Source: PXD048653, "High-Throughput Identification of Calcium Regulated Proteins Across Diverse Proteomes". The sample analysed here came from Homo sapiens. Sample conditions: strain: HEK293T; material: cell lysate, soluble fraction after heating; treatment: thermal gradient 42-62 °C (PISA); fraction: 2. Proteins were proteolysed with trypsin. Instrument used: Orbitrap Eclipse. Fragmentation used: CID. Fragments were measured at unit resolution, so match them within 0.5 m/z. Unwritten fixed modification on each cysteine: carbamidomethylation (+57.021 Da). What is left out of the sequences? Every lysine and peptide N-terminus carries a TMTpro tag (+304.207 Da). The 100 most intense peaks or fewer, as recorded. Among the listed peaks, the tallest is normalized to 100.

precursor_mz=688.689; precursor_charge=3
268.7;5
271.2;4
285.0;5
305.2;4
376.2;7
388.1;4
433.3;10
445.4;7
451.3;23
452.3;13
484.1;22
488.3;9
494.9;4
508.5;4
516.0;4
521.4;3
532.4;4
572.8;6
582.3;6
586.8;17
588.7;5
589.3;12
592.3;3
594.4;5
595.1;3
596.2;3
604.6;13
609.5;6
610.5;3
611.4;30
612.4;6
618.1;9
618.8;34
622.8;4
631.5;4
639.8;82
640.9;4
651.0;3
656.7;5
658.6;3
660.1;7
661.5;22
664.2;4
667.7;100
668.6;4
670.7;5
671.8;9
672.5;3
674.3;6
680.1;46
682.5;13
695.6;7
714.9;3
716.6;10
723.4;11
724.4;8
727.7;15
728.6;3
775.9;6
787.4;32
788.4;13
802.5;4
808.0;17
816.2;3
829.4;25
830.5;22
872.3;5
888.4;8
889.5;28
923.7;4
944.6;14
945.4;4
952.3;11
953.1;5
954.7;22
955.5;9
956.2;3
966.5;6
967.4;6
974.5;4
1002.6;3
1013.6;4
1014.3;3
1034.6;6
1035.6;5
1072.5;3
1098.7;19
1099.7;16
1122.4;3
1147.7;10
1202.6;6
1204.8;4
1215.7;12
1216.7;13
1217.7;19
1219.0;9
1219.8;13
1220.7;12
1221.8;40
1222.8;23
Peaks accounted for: 639.8 (y8^2); 618.8 (b8^2); 787.4 (b4); 611.4 (y2); 829.4 (y4); 451.3 (y1); 484.1 (y5^2 or b6-H2O^2); 1217.7 (b8-H2O); 1098.7 (b7); 1099.7 (b7+i); 727.7 (b10^2); 788.4 (b4+i); 682.5 (y3); 433.3 (y1-H2O); 888.4 (b5); 612.4 (y2+i); 966.5 (y5)
Candidates, best first: {"M[Oxidation]GYDTPLHFACK": "99%"}
Modified residues: oxidation on M1; Formula: C80[13C]14H144N18[15N]4O25S2; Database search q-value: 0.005; Observed mass: 2063.045 Da; Stretches of unproven order: M1-D4, P6-L7